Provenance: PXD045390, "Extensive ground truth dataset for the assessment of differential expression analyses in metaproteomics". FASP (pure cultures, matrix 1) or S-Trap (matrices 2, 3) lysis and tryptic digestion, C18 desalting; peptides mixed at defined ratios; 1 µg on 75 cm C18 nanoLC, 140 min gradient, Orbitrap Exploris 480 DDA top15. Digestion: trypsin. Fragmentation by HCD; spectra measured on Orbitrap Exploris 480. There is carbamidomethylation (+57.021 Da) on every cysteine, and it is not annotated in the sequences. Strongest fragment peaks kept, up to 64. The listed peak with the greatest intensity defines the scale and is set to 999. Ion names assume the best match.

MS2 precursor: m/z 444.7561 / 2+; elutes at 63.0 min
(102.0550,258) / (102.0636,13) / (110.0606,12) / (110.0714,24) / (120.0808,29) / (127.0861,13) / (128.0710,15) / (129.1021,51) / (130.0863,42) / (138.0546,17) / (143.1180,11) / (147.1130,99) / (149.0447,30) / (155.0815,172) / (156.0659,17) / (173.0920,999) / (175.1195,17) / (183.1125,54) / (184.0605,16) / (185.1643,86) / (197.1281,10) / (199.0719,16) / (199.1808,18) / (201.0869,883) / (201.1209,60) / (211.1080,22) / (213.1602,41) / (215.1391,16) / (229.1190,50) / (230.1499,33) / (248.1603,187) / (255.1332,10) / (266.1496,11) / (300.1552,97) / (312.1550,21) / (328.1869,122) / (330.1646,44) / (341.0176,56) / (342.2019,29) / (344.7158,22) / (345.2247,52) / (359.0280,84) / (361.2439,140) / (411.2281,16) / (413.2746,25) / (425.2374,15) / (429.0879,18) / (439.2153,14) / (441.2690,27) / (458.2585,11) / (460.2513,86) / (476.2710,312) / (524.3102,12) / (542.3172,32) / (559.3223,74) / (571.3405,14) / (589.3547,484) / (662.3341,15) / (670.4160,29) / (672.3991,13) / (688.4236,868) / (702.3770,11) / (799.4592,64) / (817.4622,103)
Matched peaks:
ion	m/z
immonium E	102.0550
y1-18	129.1021
y1-17	130.0863
y1	147.1130
a2	173.0920
internal-VI-28	185.1643
internal-LT-18	197.1281
b2	201.0869
internal-EV-18	211.1080
internal-VI	213.1602
internal-LT	215.1391
internal-EV	229.1190
y2-18	230.1499
y2	248.1603
b3	300.1552
internal-VID	328.1869
internal-EVI	342.2019
y6(2+)	344.7158
y3	361.2439
internal-VIDL	441.2690
y4-18	458.2585
y4	476.2710
y5-18	571.3405
y5	589.3547
y6-18	670.4160
y6	688.4236
y7-18	799.4592
y7	817.4622
Leading candidate: AEVIDLTK
Estimated confidence: 99%
PTMs: none | Molecular formula: C39H69N9O14 | Error: +1.4 ppm | Precursor neutral mass: 887.498 Da | Order taken from the database: none
Another precursor seems to contribute: ESLVDGIR/2 at m/z 444.74, with y1 175.1195, b3 330.1646, y3 345.2247, y4 460.2513, y5 559.3223, y6 672.3991